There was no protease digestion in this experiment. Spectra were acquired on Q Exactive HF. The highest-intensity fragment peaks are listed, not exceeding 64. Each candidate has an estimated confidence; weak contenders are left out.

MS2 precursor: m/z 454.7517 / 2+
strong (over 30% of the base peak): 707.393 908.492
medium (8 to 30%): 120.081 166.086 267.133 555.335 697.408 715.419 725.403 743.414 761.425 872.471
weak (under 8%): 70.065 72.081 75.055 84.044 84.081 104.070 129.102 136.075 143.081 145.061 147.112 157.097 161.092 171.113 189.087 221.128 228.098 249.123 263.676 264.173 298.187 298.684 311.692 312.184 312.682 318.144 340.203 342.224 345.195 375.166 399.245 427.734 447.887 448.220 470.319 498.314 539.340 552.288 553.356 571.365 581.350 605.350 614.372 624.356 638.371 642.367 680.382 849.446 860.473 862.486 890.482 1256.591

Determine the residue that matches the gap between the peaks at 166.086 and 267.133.
The difference is 101.047, which corresponds to threonine (T), residue mass 101.048.

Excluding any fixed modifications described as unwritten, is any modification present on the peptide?
The answer is no.

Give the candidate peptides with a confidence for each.
RGKGVGSTF (very likely, 90%); alternatively KRGKGDTF (long shot, 5%)
Another sequence also explains some of the peaks.

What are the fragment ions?
166.086 -> y1 | 267.133 -> y2 | 342.224 -> b3 | 399.245 -> b4 | 498.314 -> b5 | 555.335 -> b6 | 642.367 -> b7 | 743.414 -> b8 | 249.123 -> y2-H2O | 624.356 -> b7-H2O | 312.682 -> b7-H2O 2+ | 725.403 -> b8-H2O | 470.319 -> a5 | 614.372 -> a7 | 715.419 -> a8 | 908.492 -> prec | 72.081 -> V immonium | 84.081 -> K-NH3 immonium | 120.081 -> F immonium

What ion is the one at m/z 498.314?
The peak at m/z 498.314 belongs to b5, i.e. the first 5 residues (RGKGV), charge 1+.

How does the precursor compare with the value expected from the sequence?
The theoretical m/z is 454.7511, which gives an error of +1.4 ppm.